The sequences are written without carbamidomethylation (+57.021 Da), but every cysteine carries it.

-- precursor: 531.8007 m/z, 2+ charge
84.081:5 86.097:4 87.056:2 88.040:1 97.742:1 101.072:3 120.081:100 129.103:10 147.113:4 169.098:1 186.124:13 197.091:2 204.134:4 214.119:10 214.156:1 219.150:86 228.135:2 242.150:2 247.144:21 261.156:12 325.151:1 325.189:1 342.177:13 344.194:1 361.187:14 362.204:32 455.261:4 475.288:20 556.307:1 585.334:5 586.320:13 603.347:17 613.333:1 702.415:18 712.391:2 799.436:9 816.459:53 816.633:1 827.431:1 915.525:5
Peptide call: FVNVQLTGGK
Posterior probability: 99%
Modified residues: none
Elemental formula: C48H79N13O14
Precursor error: -0.1 ppm
Explained intensity: 97%
Bonds covered: 9 of 9
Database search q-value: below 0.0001
Measured neutral mass: 1061.587 Da
Stretches of unproven order: none
Fragment annotation:
mz,ion
147.113,y1
204.134,y2
261.156,y3
362.204,y4
475.288,y5
603.347,y6
702.415,y7
816.459,y8
915.525,y9
247.144,b2
361.187,b3
129.103,y1-H2O
186.124,y2-H2O
344.194,y4-H2O
585.334,y6-H2O
586.320,y6-NH3
799.436,y8-NH3
219.150,a2
214.119,internal VN
214.156,internal QL-CO
228.135,internal VQ
242.150,internal QL
342.177,internal NVQ
455.261,internal NVQL
84.081,immonium K-NH3
86.097,immonium L/I
87.056,immonium N
101.072,immonium Q
120.081,immonium F

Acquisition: Taxon: Verticillium dahliae JR2. The sample: strain: JR2; material: mycelium; medium: potato dextrose medium; time: 72 h growth; extract: GFP-Trap affinity pull-down. The proteins underwent trypsin digestion. Data acquired on Q Exactive HF. The peak lists were processed by MaxQuant, which moves fragments of known charge to their 1+ m/z.